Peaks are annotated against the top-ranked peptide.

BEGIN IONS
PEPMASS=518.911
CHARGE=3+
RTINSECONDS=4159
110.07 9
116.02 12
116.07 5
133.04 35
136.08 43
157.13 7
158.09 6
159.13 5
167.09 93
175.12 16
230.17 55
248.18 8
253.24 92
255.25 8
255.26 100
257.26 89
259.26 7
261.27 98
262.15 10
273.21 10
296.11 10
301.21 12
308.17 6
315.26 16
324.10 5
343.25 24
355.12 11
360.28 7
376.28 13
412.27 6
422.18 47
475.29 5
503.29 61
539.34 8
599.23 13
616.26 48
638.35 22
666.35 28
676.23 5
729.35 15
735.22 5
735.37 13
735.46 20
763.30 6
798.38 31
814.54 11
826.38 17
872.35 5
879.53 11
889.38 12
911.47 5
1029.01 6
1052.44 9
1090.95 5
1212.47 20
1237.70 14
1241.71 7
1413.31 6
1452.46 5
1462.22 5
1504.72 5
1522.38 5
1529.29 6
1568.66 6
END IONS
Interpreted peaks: 175.12 = y1; 262.15 = y2; 422.18 = y3; 616.26 = y4; 729.35 = y5; 889.38 = y6; 1052.44 = y7; 1212.47 = y8; 343.25 = b1; 503.29 = b2; 666.35 = b3; 826.38 = b4; 158.09 = y1-NH3; 599.23 = y4-NH3; 872.35 = y6-NH3; 315.26 = a1; 475.29 = a2; 638.35 = a3; 798.38 = a4; 110.07 = immonium H; 133.04 = immonium C(cam); 136.08 = immonium Y; 230.17 = cleaved tag
Top candidate: (tmt)-IC(cam)YC(cam)LH(cam)C(cam)SR
Certainty: 0.90
Molecular formula: C61[13C]4H104N19[15N]O18S3 | Calculated mass: 1553.7104 Da | Cleavages seen: 8 of 8 | Observed mass: 1553.711 Da | Residues the ladder does not order: none

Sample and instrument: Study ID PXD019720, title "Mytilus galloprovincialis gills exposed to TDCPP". Sample origin: Mytilus galloprovincialis. The sample: run type: fraction series; material: gills; mixed conditions: control, solvent control (acetone) and TDCPP 10 µg/L at 7 and 28 days; extract: high pH reversed-phase peptide fraction; fraction: fraction 6. enzyme=trypsin. The spectra were recorded on LTQ Orbitrap Elite.